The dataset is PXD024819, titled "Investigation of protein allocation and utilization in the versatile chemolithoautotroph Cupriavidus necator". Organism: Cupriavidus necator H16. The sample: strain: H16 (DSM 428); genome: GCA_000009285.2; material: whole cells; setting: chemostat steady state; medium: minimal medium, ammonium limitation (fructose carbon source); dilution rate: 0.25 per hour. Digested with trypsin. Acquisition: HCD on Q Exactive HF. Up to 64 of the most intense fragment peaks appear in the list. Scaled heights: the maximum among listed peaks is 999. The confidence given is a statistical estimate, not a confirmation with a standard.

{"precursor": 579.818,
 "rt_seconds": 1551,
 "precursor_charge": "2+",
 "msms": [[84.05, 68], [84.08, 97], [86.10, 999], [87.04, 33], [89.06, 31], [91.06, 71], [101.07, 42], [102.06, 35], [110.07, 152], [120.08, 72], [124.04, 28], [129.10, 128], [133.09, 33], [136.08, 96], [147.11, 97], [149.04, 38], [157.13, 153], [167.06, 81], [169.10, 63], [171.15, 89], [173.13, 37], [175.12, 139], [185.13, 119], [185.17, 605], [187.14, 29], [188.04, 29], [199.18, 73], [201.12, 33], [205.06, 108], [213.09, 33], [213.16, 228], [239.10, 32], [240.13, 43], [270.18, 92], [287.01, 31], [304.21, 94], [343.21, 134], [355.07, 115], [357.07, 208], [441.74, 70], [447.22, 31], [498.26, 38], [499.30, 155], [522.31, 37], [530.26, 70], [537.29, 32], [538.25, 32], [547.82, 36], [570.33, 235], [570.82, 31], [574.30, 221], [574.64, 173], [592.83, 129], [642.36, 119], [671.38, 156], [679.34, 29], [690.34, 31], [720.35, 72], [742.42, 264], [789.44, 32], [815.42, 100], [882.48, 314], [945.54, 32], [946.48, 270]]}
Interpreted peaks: 86.10 = imm(L/I) | 169.10 = int AP | 175.12 = y1+ | 185.17 = a2+ | 205.06 = int GM[Oxidation] | 213.16 = b2+ | 270.18 = b3+ | 343.21 = y3+ | 499.30 = y5+ | 547.82 = prec-CH4SO++ | 570.33 = y6+ | 570.82 = prec-H2O++ | 671.38 = y7+ | 742.42 = y8+ | 882.48 = y10-CH4SO+ | 946.48 = y10+
Match: IVGM[Oxidation]ATAGVAPR
How sure: 99%
Modifications: oxidation on M4; Chemical formula: C49H87N15O15S; Calculated mass: 1157.6227 Da; Explained intensity: 52%; Cleavages seen: 8 of 11; Precursor neutral mass: 1157.621 Da; Residues whose order the peaks leave open: I1-V2, G8-V9, A10-P11